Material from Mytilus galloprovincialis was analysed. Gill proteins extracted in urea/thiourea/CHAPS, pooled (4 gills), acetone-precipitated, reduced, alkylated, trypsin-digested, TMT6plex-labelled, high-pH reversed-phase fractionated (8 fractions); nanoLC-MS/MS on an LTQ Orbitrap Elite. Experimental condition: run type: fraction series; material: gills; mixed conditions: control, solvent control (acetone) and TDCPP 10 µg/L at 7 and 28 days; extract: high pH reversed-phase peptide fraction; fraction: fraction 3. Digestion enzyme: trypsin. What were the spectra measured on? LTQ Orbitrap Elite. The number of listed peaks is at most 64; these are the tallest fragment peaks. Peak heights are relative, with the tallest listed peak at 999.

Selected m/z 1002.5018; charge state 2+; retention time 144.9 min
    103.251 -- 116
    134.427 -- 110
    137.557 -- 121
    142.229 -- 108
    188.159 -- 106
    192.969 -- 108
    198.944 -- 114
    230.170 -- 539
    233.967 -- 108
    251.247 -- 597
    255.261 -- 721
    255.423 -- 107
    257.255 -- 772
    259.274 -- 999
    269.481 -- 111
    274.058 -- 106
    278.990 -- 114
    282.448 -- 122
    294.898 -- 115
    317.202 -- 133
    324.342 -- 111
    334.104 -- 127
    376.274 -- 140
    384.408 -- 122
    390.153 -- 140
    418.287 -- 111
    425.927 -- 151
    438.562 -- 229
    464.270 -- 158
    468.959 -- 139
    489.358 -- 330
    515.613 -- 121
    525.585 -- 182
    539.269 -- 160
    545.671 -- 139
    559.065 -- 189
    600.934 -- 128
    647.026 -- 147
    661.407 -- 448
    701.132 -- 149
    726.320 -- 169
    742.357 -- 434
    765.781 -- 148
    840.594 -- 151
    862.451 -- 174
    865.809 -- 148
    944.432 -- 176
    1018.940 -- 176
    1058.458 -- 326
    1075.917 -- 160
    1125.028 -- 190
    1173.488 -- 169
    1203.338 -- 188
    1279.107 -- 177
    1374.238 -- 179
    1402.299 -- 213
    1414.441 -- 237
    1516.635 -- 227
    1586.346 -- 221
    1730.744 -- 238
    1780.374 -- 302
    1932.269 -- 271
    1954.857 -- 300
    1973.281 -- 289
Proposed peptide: [TMT6plex]-SFYDSNDDGIGDLK[TMT6plex] - 0.99
PTMs: a TMT 6/10/11-plex tag on the N-terminus and a TMT 6/10/11-plex tag on K14; Molecular formula: C82[13C]8H136N18[15N]2O31; Precursor mass error: +0.1 ppm; Matched intensity: 19%; Bond coverage: 8 of 13; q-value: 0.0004; Taxon: Mytilus galloprovincialis; Residues the ladder does not order: Y3-D4, S5-D7, G9-I10, G11-D12
Ions assigned: 230.170 = whole tag | 317.202 = b(1) | 376.274 = y(1) | 464.270 = b(2) | 489.358 = y(2) | 661.407 = y(4) | 742.357 = b(4) | 1058.458 = b(7) | 1173.488 = b(8)